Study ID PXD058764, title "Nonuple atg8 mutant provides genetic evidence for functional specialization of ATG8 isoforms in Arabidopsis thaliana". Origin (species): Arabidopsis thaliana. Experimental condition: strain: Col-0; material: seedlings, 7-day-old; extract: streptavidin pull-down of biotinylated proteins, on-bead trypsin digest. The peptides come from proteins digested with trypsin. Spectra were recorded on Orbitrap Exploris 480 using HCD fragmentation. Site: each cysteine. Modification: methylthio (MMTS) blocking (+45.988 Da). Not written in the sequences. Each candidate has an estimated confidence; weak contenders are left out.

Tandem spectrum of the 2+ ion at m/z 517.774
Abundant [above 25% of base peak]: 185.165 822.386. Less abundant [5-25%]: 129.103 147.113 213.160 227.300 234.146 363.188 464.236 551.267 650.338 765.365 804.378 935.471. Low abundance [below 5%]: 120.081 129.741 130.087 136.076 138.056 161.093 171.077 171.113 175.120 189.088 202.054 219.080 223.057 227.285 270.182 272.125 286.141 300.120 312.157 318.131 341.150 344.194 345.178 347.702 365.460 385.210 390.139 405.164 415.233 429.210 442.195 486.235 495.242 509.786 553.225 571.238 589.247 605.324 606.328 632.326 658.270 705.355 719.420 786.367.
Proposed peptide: VIGDVSTESK, probability 0.99
Explained intensity: 81%; Backbone bonds with an ion: 9 of 9; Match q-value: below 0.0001; Observed mass: 1033.533 Da
Fragment ions:
129.10 → y(1)-H2O
130.09 → y(1)-NH3
147.11 → y(1)
161.09 → internal ST-CO
171.08 → internal ST-H2O
171.11 → internal IG
185.17 → a(2)
189.09 → internal ST
213.16 → b(2)
234.15 → y(2)
270.18 → b(3)
272.13 → internal GDV
286.14 → internal IGD
300.12 → internal STE-H2O
318.13 → internal STE
345.18 → y(3)-H2O
363.19 → y(3)
385.21 → b(4)
405.16 → internal STES
464.24 → y(4)
551.27 → y(5)
632.33 → y(6)-H2O
650.34 → y(6)
765.37 → y(7)
804.38 → y(8)-H2O
822.39 → y(8)
935.47 → y(9)